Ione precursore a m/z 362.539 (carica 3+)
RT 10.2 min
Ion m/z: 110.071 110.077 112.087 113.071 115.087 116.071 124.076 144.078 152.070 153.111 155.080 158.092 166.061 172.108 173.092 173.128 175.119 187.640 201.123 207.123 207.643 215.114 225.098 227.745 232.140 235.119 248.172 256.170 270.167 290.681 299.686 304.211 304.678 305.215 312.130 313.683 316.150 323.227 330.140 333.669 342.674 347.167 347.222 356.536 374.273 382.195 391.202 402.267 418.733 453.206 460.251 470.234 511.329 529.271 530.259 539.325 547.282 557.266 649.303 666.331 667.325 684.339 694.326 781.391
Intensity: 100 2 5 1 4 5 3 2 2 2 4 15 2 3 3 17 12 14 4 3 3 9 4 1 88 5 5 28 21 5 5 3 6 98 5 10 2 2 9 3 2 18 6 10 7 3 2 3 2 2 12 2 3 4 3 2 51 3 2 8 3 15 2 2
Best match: (tmtpro)-PHSIDGR [confident]
Mods: a TMTpro tag on the N-terminus | Matched intensity: 80% | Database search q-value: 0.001 | Protein: Heterogeneous nuclear ribonucleoproteins A2/B1 (HNRNPA2B1, P22626) | Residues: 83-89 | Precursor neutral mass: 1084.595 Da | Order taken from the database: none
Peak annotations: imm. H = 110.071; imm. R-17 = 112.087; y1-17 = 158.092; internal SI-28 = 173.128; y1 = 175.119; internal SI = 201.123; y2-17 = 215.114; internal HS = 225.098; y2 = 232.140; b2^2 = 270.167; b3-18^2 = 304.678; whole tag = 305.215; b3^2 = 313.683; internal SID = 316.150; y3-17 = 330.140; y6-18^2 = 333.669; y6^2 = 342.674; y3 = 347.167; parent-18^3 = 356.536; a1 = 374.273; b1 = 402.267; b5-18^2 = 418.733; internal HSID = 453.206; y4 = 460.251; a2 = 511.329; y5-18 = 529.271; y5-17 = 530.259; b2 = 539.325; y5 = 547.282; y6-18 = 666.331; y6 = 684.339

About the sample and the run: organism=Homo sapiens. The sample: material: cells. enzyme=trypsin. Precursor fragmentation: HCD.